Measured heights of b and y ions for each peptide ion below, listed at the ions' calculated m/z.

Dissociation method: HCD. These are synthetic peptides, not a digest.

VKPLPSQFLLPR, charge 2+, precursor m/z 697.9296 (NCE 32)
mz[175.119]=11 = y1
mz[228.171]=109 = b2
mz[272.172]=69 = y2
mz[325.223]=9 = b3
mz[385.256]=45 = y3
mz[387.237]=7 = y6(2+)
mz[430.753]=3 = y7(2+)
mz[438.307]=14 = b4
mz[479.279]=556 = y8(2+)
mz[498.340]=31 = y4
mz[535.821]=55 = y9(2+)
mz[584.348]=179 = y10(2+)
mz[645.408]=69 = y5
mz[648.395]=141 = y11(2+)
mz[773.467]=48 = y6
mz[860.499]=79 = y7
mz[897.519]=9 = b8
mz[957.552]=1000 = y8
mz[1010.603]=2 = b9
mz[1070.636]=78 = y9
mz[1123.687]=3 = b10
mz[1167.688]=813 = y10

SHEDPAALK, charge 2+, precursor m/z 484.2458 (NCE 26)
mz[147.113]=604 = y1
mz[225.098]=974 = b2
mz[260.197]=377 = y2
mz[354.141]=80 = b3
mz[440.730]=409 = y8(2+)
mz[469.168]=458 = b4
mz[499.324]=806 = y5
mz[614.351]=135 = y6
mz[708.295]=509 = b7
mz[743.393]=1000 = y7
mz[821.379]=319 = b8

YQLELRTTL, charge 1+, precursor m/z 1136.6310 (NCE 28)
mz[292.129]=189 = b2
mz[405.213]=93 = b3
mz[490.298]=103 = y4
mz[534.256]=230 = b4
mz[603.382]=1000 = y5
mz[647.340]=94 = b5
mz[803.441]=326 = b6
mz[904.489]=99 = b7
mz[1005.536]=181 = b8